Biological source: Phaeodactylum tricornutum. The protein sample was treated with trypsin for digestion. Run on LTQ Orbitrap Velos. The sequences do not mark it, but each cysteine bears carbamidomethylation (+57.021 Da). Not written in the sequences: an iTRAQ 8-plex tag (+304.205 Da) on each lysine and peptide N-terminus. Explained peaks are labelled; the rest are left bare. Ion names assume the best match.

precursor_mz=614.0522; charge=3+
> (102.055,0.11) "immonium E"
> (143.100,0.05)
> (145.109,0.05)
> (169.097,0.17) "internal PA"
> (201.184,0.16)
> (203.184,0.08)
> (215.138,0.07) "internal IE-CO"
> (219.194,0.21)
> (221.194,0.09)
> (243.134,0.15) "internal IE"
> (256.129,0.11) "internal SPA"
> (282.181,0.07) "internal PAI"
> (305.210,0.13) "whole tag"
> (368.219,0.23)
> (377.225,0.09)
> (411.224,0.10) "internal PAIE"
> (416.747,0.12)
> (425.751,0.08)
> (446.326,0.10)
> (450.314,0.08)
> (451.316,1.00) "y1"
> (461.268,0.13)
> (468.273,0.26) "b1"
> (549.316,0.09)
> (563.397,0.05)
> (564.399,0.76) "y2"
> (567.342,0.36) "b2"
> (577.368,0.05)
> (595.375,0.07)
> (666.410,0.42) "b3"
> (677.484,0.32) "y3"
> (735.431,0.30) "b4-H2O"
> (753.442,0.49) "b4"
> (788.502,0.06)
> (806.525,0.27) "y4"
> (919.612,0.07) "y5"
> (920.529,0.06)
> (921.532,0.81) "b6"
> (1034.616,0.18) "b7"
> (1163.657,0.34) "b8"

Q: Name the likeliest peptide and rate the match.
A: YVVSPAIELLK 99%

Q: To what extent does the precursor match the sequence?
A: The calculated m/z is 614.0516, so the error is +0.9 ppm.

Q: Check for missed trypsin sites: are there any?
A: Missed sites: 0.

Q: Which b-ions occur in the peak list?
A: b1, b2, b3, b4, b6, b7 and b8.

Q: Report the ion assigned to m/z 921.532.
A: The m/z 921.532 peak is b6, meaning the first 6 residues (YVVSPA), charge 1+.